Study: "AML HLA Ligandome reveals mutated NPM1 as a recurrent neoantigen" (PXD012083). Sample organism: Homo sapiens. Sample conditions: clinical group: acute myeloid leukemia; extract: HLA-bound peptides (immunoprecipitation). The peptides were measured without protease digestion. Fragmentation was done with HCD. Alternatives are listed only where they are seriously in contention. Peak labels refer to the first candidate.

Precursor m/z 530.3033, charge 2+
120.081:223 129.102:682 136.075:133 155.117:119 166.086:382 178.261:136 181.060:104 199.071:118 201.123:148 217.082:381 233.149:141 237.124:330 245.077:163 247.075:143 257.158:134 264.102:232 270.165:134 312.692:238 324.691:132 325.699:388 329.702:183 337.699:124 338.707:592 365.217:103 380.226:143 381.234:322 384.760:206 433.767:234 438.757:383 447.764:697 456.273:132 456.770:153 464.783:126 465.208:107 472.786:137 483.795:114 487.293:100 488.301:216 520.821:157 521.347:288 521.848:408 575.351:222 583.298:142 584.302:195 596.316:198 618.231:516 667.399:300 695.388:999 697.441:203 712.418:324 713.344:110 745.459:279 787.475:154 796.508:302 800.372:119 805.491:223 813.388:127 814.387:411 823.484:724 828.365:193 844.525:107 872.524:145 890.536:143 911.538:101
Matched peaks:
166.086,y1 +F
237.124,y2 +A
365.217,y3 +K
596.316,b4
695.388,b5 +V
823.484,b6 +K
447.764,b7++ +A
438.757,b7-H2O++
120.081,F immonium
136.075,Y immonium
Match: YRYLVKAF, probability 90%
Formula: C53H78N12O11
Theoretical neutral mass: 1058.5913 Da
Precursor mass error: +0.7 ppm
Explained intensity: 27%
Residues the ladder does not order: Y1-L4